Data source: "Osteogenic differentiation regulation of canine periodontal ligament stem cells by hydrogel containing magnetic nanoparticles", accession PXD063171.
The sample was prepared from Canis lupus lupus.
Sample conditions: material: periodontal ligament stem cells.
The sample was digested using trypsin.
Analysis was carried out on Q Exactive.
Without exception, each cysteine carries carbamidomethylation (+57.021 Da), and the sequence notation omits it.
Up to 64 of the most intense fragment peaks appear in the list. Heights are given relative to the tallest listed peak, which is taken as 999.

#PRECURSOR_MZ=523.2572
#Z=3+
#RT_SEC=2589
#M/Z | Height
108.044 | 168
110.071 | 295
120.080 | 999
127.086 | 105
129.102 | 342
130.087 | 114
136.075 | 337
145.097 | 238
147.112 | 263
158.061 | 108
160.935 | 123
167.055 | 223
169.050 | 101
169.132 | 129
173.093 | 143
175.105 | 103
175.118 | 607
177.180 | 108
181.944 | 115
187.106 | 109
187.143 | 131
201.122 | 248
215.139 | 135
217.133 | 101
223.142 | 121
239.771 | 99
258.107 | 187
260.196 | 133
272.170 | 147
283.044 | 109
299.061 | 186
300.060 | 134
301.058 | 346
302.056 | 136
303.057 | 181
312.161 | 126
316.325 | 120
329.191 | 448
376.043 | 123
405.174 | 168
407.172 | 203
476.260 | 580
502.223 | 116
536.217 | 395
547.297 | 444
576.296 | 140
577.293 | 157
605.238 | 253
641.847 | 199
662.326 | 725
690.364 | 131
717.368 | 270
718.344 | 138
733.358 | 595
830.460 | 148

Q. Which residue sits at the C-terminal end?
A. Arginine, written R.

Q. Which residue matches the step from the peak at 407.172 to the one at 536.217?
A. They sit 129.045 apart, and that matches glutamate (E) (residue mass 129.043).

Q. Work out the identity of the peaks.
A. [(120.08, "immonium F"), (175.12, "y1"), (187.11, "int. SV"), (201.12, "int. IS"), (258.11, "int. QE"), (272.17, "y2"), (312.16, "y3-17"), (329.19, "y3"), (405.17, "int. FQE"), (407.17, "b3"), (476.26, "y4"), (536.22, "b4"), (547.30, "y5"), (662.33, "y6"), (733.36, "y7")]

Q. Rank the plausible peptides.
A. MFQEISVADAFGPR
Confidence in the match: 99%